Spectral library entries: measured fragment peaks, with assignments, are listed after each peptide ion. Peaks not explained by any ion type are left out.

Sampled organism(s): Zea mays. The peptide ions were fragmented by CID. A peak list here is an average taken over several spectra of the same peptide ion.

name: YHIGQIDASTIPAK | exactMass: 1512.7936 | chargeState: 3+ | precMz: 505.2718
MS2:
301.127; 46 "b2"
315.204; 100 "y3"
414.210; 40 "b3"
428.284; 27 "y4"
529.334; 37 "y5"
571.290; 24 "a5"
599.295; 80 "b5"
616.364; 69 "y6"
687.402; 59 "y7"
712.374; 34 "b6"
784.413; 20 "y8-H2O"
802.427; 53 "y8"
827.400; 40 "b7"
Confidence in the match: almost certain, 99%

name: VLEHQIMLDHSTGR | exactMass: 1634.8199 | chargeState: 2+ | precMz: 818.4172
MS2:
395.158; 25 "internal EHQ"
420.217; 26 "y4"
479.250; 36 "b4"
557.269; 100 "y5"
607.312; 83 "b5"
608.306; 54 "b5 isotope"
647.810; 82 "y11(2+)"
672.299; 51 "y6"
712.329; 78 "y12(2+)"
720.395; 46 "b6"
768.874; 37 "y13(2+)"
769.367; 49 "y13(2+) isotope"
785.377; 30 "y7"
809.394; 56 "precursor-H2O(2+)"
851.430; 40 "b7"
916.417; 64 "y8"
964.512; 20 "b8"
1011.487; 16 "y9-H2O"
1029.499; 77 "y9"
1079.539; 41 "b9"
1080.547; 48 "b9 isotope"
1157.562; 72 "y10"
Confidence in the match: almost certain, 99%

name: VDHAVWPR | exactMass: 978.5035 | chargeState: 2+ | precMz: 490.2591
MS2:
272.168; 6 "y2"
324.124; 5 "internal DHA"
352.155; 15 "b3"
383.204; 25 "y6(2+)"
423.191; 9 "b4"
440.717; 17 "y7(2+)"
458.242; 22 "y3"
522.260; 10 "b5"
557.309; 51 "y4"
628.346; 100 "y5"
765.404; 33 "y6"
880.434; 11 "y7"
Confidence in the match: almost certain, 99%

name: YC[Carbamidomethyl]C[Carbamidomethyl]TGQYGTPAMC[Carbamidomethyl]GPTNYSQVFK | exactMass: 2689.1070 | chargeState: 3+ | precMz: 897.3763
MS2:
294.174; 12 "y2"
393.244; 9 "y3"
460.161; 7 "internal PAMC[Carbamidomethyl]"
484.125; 6 "b3"
521.299; 7 "y4"
542.268; 21 "y9(2+)"
570.779; 31 "y10(2+)"
585.167; 11 "b4"
608.333; 19 "y5"
642.195; 9 "b5"
650.792; 24 "y11(2+)"
716.315; 22 "y12(2+)"
752.245; 6 "b6-H2O"
770.251; 38 "b6"
771.393; 18 "y6"
791.845; 11 "y14-NH3(2+)"
800.357; 100 "y14(2+)"
850.880; 13 "y15(2+)"
879.389; 18 "y16(2+)"
885.433; 13 "y7"
891.361; 16 "precursor-H2O(3+)"
916.287; 6 "b7-NH3"
933.312; 31 "b7"
960.922; 17 "y17(2+)"
986.484; 7 "y8"
990.334; 15 "b8"
1073.367; 20 "b9-H2O"
1083.531; 22 "y9"
1091.380; 59 "b9"
1140.557; 35 "y10"
1259.465; 11 "b11"
1300.584; 14 "y11"
1301.585; 15 "y11 isotope"
1431.637; 6 "y12"
Confidence in the match: almost certain, 99%

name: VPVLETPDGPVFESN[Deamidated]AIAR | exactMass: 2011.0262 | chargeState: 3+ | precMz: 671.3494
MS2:
277.112; 5 "internal FE"
430.270; 14 "y4"
454.727; 7 "y8(2+)"
538.316; 10 "b5"
539.311; 6 "b5 isotope"
545.298; 21 "y5"
552.787; 7 "y10(2+)"
621.352; 8 "b6-H2O"
632.329; 63 "y6"
639.362; 26 "b6"
743.358; 10 "y7-H2O"
761.371; 52 "y7"
851.439; 7 "b8"
890.439; 10 "b9-H2O"
908.450; 100 "b9"
1007.512; 8 "y9"
1104.578; 19 "b11"
Confidence in the match: almost certain, 99%